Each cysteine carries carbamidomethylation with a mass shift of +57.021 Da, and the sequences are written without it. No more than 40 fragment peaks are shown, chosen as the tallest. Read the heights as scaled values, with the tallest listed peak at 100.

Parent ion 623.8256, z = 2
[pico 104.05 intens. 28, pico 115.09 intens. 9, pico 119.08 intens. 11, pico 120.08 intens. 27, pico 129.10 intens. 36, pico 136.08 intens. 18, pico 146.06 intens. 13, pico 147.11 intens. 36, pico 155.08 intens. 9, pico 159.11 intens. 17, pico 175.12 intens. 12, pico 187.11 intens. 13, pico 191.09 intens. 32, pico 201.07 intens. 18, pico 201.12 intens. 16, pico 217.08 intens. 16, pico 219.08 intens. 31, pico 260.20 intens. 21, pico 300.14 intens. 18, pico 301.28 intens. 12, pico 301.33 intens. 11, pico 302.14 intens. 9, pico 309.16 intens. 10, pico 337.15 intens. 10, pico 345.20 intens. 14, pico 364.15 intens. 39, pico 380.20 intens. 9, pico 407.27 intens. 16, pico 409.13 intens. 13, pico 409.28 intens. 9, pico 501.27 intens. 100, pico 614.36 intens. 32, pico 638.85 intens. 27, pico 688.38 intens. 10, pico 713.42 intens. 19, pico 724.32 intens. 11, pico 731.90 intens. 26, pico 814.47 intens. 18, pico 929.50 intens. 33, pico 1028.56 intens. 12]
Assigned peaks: 104.05 Imm-M; 129.10 y1-18; 147.11 y1; 159.11 int. SV-28; 187.11 int. SV; 191.09 a2; 201.07 b2-18; 201.12 int. TV; 217.08 int. DT; 219.08 b2; 300.14 b3-18; 302.14 int. SVD; 501.27 y5; 614.36 y6; 713.42 y7; 814.47 y8; 929.50 y9; 1028.56 y10
First choice: MSVDTVIPAGEK
Conf.: 0.99
Elemental formula: C53H91N13O19S | Theoretical neutral mass: 1245.6275 Da | Intensity explained: 59% | Backbone bonds with an ion: 7 of 11 | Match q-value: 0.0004 | Source protein: Peptidyl-glycine alpha-amidating monooxygenase (PAM, P19021) | Neutral mass: 1245.637 Da | Cleavage: one end was not made by the enzyme | Residues the ladder does not order: M1-S2, P8-E11

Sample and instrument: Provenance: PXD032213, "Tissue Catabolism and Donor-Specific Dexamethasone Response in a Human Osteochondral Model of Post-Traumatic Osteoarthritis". The sample was sourced from Homo sapiens. Conditions of this sample: material: explant culture medium; clinical group: normal (Collins grade 0-1); treatment: mechanical injury + TNF-alpha/IL-6/sIL-6R; dose: 60% strain impact; 25 ng/mL TNF-alpha + 50 ng/mL IL-6 + 250 ng/mL sIL-6R; time: pooled medium days 3-21; medium: low-glucose phenol red-free DMEM. Digestion of the proteins employed trypsin. Acquisition: HCD on Q Exactive HF-X.